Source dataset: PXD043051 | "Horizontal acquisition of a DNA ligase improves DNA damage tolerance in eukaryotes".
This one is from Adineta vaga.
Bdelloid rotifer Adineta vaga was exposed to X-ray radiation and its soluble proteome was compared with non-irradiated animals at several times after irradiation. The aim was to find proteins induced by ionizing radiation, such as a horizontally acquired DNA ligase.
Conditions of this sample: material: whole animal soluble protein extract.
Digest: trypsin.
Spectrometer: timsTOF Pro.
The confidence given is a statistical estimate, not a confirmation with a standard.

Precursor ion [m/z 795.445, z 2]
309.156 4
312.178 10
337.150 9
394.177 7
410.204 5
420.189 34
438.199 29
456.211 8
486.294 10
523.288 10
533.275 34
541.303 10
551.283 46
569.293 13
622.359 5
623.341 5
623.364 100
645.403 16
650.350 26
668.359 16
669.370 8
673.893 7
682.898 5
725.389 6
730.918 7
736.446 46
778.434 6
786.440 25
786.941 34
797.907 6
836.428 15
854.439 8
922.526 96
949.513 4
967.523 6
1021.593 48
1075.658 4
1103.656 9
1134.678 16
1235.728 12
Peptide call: EPQTLVWLPTLHR
ID confidence: 99%
Alternatives: -
Formula: C74H116N20O19
Calculated monoisotopic mass: 1588.8726 Da
Bonds covered: 8 of 12
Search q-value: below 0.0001
Precursor neutral mass: 1588.875 Da
Order not shown by the fragments: P2-Q3, P9-L11, H12-R13
Labelled peaks: 623.364 = y5 | 922.526 = y7 | 1021.593 = y8 | 736.446 = y6 | 551.283 = b5-H2O | 786.941 = parent-H2O++ M+1 | 438.199 = b4-H2O | 650.350 = b6-H2O | 786.440 = parent-H2O++ | 668.359 = b6 | 1134.678 = y9 | 836.428 = b7-H2O | 569.293 = b5 | 1235.728 = y10 | 312.178 = y2 | 337.150 = b3-H2O | 456.211 = b4 | 854.439 = b7 | 730.918 = y12++ | 967.523 = b8 | 949.513 = b8-H2O